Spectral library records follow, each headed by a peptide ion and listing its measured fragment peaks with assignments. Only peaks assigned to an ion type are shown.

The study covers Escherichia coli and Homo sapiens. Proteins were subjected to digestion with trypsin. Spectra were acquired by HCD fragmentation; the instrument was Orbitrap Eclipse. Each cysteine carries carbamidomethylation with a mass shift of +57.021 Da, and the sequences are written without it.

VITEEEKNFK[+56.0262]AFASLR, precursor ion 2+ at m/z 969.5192
	120.0804  10 "imm(F)"
	173.1281  14 "internal-SL-CO"
	175.1185  27 "y1"
	185.1644  42 "a2"
	201.1230  9 "internal-SL"
	213.1592  22 "b2"
	231.0971  22 "internal-TE"
	296.1966  10 "b3-H2O"
	314.2072  13 "b3"
	360.1396  21 "internal-TEE"
	375.2347  12 "y3"
	425.2393  9 "b4-H2O"
	446.2722  18 "y4"
	489.1827  9 "internal-TEEE"
	572.2930  8 "b5"
	593.3408  23 "y5"
	619.3554  11 "y10(2+)"
	664.3775  36 "y6"
	701.3366  8 "b6"
	748.3974  10 "y12(2+)"
	848.4986  38 "y7"
	863.4431  45 "y14(2+)"
	943.4711  9 "b8"
	960.5122  13 "parent-H2O(2+)"
	961.0097  26 "parent-NH3(2+)"
	995.5660  46 "y8"
	1109.6089  100 "y9"
	1237.7043  43 "y10"
	1366.7457  37 "y11"
	1495.7886  32 "y12"
	1624.8296  15 "y13"
	1725.8794  31 "y14"
Confidence: 0.90

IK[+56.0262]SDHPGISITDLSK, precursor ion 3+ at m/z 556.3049
	110.0711  29 "imm(H)"
	129.1022  59 "y1-H2O"
	130.0861  21 "y1-NH3"
	147.1127  33 "y1"
	234.1447  38 "y2"
	298.2125  31 "b2"
	340.1253  29 "internal-SDH"
	347.2291  27 "y3"
	396.2058  17 "b7(2+)"
	515.7932  53 "y10(2+)"
	524.2466  21 "internal-K[+56.0262]SDH"
	563.3026  27 "y5"
	609.3354  28 "a5"
	637.3308  45 "b5"
	660.8428  17 "b12(2+)"
	685.3526  57 "y13(2+)"
	763.4172  49 "y7"
	777.4125  100 "y14(2+)"
	876.4974  23 "y8"
	933.5240  34 "y9"
	1030.5767  67 "y10"
	1320.6777  14 "b12"
Confidence: 0.90

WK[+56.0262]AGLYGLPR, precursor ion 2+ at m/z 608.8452
	86.0963  15 "imm(L/I)"
	136.0756  13 "imm(Y)"
	159.0916  41 "imm(W)"
	175.1189  7 "y1"
	255.1455  7 "y2-NH3"
	272.1719  9 "y2"
	371.2079  20 "b2"
	442.2444  6 "b3"
	442.2777  9 "y4"
	600.3322  14 "parent-NH3(2+)"
	605.3405  14 "y5"
	775.4458  32 "y7"
	846.4825  100 "y8"
	1030.6028  21 "y9"
Confidence: 0.90

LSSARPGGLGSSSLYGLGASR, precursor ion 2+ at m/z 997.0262
	112.0866  6 "imm(R-NH3)"
	136.0755  7 "imm(Y)"
	158.0919  8 "y1-NH3"
	159.0762  6 "internal-SA"
	175.1186  36 "y1"
	242.1498  6 "internal-LGA"
	270.1447  10 "b3-H2O"
	325.1863  7 "internal-PGGL"
	341.1820  8 "b4-H2O"
	390.2093  11 "y4"
	487.2974  11 "a5"
	498.2681  9 "b5-NH3"
	515.2936  47 "b5"
	543.2861  9 "y6-NH3"
	560.3141  15 "y6"
	723.3782  9 "y7"
	739.8842  15 "y16(2+)"
	809.4209  9 "y17-NH3(2+)"
	988.0237  41 "parent-H2O(2+)"
	988.5217  100 "parent-NH3(2+)"
	1010.5226  9 "y10"
	1097.5613  8 "y11"
	1154.5795  11 "y12"
	1157.5793  8 "b13"
	1270.6765  16 "b14"
	1405.7468  8 "a15"
	1433.7413  6 "b15"
	1434.7494  9 "b15 isotope"
	1461.7307  12 "y16-NH3"
	1462.7616  8 "a16"
	1478.7581  85 "y16"
	1490.7570  11 "b16"
	1603.8320  8 "b17"
Confidence: 0.99